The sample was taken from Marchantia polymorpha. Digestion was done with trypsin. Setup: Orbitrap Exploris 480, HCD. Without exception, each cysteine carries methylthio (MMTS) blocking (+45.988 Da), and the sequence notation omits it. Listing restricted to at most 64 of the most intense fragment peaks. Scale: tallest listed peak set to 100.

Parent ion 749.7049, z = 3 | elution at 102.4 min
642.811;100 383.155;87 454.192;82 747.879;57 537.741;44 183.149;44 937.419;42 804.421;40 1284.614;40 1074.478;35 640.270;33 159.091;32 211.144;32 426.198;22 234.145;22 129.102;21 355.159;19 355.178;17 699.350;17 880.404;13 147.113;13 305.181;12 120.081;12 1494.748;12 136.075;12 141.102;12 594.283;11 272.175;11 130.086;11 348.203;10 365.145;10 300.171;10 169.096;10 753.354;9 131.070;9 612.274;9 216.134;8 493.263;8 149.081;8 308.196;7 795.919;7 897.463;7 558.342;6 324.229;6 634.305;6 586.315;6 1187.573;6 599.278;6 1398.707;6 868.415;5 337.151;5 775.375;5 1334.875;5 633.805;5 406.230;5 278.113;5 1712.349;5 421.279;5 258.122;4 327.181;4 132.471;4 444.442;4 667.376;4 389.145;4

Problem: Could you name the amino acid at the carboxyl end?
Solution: That is lysine (K).

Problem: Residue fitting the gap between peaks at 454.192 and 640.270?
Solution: The difference is 186.078, which corresponds to tryptophan (W), residue mass 186.079.

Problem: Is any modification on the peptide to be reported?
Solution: Reportable modification: yes; cyclisation to pyroglutamate on the N-terminus.

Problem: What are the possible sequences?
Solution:
* [-17.0265]-QSSPAWLPLPLHGGNSESTASK [0.98]

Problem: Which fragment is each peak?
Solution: 642.811 = y13 2+ | 383.155 = b4 | 454.192 = b5 | 747.879 = y15 2+ | 537.741 = y11 2+ | 183.149 = internal-LP-CO | 937.419 = y10 | 804.421 = y16 2+ | 1284.614 = y13 | 1074.478 = y11 | 640.270 = b6 | 159.091 = W immonium | 211.144 = internal-LP | 426.198 = a5 | 234.145 = y2 | 129.102 = y1-H2O | 355.159 = a4 | 355.178 = internal-PAW | 699.350 = y14 2+ | 880.404 = y9 | 147.113 = y1 | 305.181 = y3 | 1494.748 = y15 | 141.102 = internal-PA-CO | 594.283 = y12 2+ | 272.175 = internal-WL-CO | 130.086 = y1-NH3 | 348.203 = internal-PLH | 365.145 = b4-H2O | 300.171 = internal-WL | 169.096 = internal-PA | 753.354 = b7 | 612.274 = a6 | 216.134 = y2-H2O | 493.263 = y5 | 308.196 = internal-PLP | 897.463 = y17 2+ | 558.342 = internal-PLPLH | 324.229 = internal-LPL | 634.305 = y13-H2O 2+ isotope | 1187.573 = y12 | 633.805 = y13-H2O 2+ | 406.230 = y4 | 421.279 = internal-LPLP | 258.122 = internal-AW

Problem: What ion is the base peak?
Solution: At m/z 642.811 the ion is y13 2+, which denotes the last 13 residues (PLHGGNSESTASK), charge 2+.